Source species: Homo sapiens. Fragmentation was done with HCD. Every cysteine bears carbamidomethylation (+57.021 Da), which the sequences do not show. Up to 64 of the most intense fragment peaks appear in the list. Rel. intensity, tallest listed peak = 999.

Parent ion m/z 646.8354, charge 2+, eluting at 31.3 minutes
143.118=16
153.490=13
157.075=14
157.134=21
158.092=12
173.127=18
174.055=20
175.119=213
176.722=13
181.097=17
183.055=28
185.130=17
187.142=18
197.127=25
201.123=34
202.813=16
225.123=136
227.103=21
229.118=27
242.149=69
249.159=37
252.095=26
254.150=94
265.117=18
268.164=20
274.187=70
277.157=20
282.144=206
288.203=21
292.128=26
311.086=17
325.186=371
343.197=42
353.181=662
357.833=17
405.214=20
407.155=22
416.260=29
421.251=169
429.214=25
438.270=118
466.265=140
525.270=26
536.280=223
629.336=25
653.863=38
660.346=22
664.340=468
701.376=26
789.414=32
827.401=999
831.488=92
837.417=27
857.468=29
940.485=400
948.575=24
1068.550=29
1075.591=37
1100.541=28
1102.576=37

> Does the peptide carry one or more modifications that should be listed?
Reportable modification: yes; cyclisation to pyroglutamate on the N-terminus.

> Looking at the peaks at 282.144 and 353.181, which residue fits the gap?
With a residue mass of 71.037, alanine (A) matches the gap of 71.037.

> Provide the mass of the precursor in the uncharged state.
First m/z − 1.00728, then × 2: 1291.656 Da.

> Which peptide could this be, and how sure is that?
[-17.0265]-QLGALYQDFVR
Reliability: confident

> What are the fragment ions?
- 175.119: y1
- 274.187: y2
- 421.251: y3
- 536.280: y4
- 664.340: y5
- 827.401: y6
- 940.485: y7
- 1068.550: y9
- 225.123: b2
- 282.144: b3
- 353.181: b4
- 466.265: b5
- 629.336: b6
- 158.092: y1-NH3
- 265.117: b3-NH3
- 1100.541: b10-H2O
- 197.127: a2
- 254.150: a3
- 325.186: a4
- 438.270: a5
- 157.134: int(AL-CO)
- 185.130: int(AL)
- 242.149: int(LGA)
- 249.159: int(LY-CO)
- 277.157: int(LY)
- 292.128: int(YQ)
- 405.214: int(LYQ)
- 407.155: int(YQD)

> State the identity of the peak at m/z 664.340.
Peak at m/z 664.340, assigned y5: the last 5 residues (QDFVR), charge 1+.

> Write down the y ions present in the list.
y1, y2, y3, y4, y5, y6, y7 and y9.